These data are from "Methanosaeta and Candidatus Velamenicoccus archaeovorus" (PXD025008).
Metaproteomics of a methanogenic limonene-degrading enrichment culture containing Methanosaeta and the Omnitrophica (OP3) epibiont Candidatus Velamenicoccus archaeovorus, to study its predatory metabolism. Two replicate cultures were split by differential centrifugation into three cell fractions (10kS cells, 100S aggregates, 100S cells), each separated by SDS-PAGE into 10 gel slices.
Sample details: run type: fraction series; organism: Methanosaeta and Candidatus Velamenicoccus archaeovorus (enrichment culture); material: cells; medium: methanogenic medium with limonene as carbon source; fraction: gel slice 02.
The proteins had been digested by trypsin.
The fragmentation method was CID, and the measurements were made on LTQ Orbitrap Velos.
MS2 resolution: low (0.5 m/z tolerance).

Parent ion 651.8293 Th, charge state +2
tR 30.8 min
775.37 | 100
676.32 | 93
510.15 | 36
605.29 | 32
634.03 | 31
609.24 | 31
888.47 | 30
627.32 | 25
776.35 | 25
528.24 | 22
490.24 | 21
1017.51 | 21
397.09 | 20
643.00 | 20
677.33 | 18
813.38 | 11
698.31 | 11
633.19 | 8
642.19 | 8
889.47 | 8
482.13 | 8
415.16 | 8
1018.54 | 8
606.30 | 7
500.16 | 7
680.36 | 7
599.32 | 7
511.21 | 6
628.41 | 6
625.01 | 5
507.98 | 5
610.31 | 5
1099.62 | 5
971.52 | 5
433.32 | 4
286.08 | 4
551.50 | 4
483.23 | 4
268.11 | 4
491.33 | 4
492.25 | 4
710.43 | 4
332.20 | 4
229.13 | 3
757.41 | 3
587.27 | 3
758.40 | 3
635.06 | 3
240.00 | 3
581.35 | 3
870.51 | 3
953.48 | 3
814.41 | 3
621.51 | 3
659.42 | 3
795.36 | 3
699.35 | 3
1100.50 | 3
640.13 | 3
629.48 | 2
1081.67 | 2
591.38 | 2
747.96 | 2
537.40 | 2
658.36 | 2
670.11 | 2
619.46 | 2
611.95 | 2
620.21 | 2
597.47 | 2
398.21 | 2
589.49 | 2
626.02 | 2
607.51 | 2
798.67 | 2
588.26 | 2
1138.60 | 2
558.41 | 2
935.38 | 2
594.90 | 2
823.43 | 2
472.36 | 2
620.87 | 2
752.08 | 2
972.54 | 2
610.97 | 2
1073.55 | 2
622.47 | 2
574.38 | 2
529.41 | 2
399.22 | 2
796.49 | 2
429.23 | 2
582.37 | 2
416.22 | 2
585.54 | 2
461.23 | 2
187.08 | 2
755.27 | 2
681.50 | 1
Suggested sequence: EGVEIVADGTQGK (0.99)
Modifications: none
Chemical formula: C54H91N15O22
Theoretical neutral mass: 1301.6463 Da
Intensity explained: 76%
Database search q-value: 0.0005
Observed mass: 1301.644 Da
Ions assigned:
268.11  b3-H2O
286.08  b3
332.20  y3
397.09  b4-H2O
398.21  b4-H2O 13C
415.16  b4
433.32  y4
490.24  y5
491.33  y5 13C
510.15  b5-H2O
511.21  b5-H2O 13C
528.24  b5
529.41  b5 13C
599.32  a6
605.29  y6
606.30  y6 13C
609.24  b6-H2O
610.31  b6-H2O 13C
627.32  b6
628.41  b6 13C
643.00  prec-H2O^2+
658.36  y7-H2O
676.32  y7
677.33  y7 13C
680.36  b7-H2O
681.50  b7-H2O 13C
698.31  b7
699.35  b7 13C
757.41  y8-H2O
775.37  y8
776.35  y8 13C
795.36  b8-H2O
796.49  b8-H2O 13C
813.38  b8
814.41  b8 13C
888.47  y9
889.47  y9 13C
953.48  b10-H2O
971.52  b10
972.54  b10 13C
1017.51  y10
1018.54  y10 13C